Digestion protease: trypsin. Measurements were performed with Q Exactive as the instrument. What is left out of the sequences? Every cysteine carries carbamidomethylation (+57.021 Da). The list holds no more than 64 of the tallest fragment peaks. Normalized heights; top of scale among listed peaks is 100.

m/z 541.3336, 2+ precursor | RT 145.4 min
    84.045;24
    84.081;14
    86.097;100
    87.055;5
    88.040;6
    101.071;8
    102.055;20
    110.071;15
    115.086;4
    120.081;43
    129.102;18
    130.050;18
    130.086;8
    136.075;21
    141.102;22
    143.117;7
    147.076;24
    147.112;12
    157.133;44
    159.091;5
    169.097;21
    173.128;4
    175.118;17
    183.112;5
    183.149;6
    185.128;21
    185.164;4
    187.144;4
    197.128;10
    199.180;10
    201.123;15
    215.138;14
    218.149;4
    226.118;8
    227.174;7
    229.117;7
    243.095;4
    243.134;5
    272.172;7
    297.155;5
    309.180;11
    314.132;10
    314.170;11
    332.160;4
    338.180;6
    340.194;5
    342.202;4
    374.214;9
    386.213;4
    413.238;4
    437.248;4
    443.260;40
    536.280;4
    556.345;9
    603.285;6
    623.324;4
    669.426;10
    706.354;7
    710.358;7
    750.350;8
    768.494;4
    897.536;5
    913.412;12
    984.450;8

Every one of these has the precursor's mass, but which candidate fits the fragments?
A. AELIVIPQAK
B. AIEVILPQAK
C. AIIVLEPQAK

The answer is B. b and y ions that find a matching peak: 6 for A, 10 for B and 5 for C.

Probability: 99%
Assigned peaks:
86.097,imm. L/I
157.133,a2
443.260,y4
84.045,imm. E-H2O
185.128,b2
102.055,imm. E
129.102,y1-H2O
201.123,y2-NH3
84.081,imm. K-NH3
147.112,y1
314.170,b3
669.426,y6
556.345,y5
130.086,y1-NH3
101.071,imm. Q
897.536,y8
297.155,internal-PQA
218.149,y2
413.238,b4
768.494,y7
342.202,internal-IEV